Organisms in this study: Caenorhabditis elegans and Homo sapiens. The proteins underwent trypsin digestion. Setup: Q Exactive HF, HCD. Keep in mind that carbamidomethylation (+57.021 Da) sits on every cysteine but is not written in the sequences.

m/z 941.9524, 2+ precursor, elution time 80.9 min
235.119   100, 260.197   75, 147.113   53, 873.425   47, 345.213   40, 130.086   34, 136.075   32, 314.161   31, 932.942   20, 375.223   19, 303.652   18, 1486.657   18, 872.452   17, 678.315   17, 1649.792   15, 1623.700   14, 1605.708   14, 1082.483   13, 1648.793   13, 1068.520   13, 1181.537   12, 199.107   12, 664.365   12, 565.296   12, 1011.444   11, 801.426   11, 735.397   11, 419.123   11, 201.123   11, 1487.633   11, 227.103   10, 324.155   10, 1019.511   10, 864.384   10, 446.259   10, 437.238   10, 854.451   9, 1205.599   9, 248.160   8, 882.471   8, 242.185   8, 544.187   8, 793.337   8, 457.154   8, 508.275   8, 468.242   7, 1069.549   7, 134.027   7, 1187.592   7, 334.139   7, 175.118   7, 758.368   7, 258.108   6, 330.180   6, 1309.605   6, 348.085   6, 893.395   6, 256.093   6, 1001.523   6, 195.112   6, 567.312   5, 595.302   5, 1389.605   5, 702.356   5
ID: no confident match